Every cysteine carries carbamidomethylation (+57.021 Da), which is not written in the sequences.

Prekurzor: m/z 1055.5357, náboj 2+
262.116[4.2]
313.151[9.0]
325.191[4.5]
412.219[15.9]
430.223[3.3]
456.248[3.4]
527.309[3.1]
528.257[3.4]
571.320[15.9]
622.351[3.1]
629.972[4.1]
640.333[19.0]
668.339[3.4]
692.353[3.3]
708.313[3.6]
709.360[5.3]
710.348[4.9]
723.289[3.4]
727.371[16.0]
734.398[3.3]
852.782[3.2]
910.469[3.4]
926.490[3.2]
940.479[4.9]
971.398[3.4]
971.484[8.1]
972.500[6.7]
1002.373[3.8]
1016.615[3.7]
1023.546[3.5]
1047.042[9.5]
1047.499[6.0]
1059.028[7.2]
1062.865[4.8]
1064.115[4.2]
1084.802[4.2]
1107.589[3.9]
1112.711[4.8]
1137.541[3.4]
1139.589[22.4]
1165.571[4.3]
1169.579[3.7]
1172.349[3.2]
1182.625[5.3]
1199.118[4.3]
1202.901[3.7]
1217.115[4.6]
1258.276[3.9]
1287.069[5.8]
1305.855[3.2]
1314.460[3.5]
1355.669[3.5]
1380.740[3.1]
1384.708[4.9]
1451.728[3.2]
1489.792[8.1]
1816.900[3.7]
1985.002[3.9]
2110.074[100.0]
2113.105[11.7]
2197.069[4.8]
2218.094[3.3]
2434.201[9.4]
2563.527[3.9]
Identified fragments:
| m/z | ion |
|---|---|
| 1139.59 | y11 |
| 692.35 | y13++ |
| 313.15 | b3 |
| 412.22 | b4 |
| 640.33 | b6 |
| 727.37 | b7 |
| 971.48 | b9 |
| 1169.58 | b11 |
| 709.36 | b7-H2O |
| 710.35 | b7-NH3 |
| 2110.07 | parent |
| 456.25 | internal-QVLD |
Best candidate: PSQVLDSPFPTGSAFGFSLR [85%]; alternatively other [15%]
Chemical formula: C97H144N24O29
Calculated mass: 2109.0531 Da
Mass error: +1.8 ppm
Bonds covered: 6 of 19
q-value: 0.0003
Organism: Homo sapiens
Measured neutral mass: 2109.057 Da
Residues whose order the peaks leave open: P1-Q3, L5-D6, P8-F9, P10-T11, G12-R20

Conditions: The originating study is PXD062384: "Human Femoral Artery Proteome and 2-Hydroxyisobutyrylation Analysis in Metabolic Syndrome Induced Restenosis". The origin of the sample is Homo sapiens. Cleavage enzyme: trypsin. Spectrometer: timsTOF Pro. These are deconvoluted peaks, so an ion of higher charge, the precursor included, can appear at its 1+ m/z.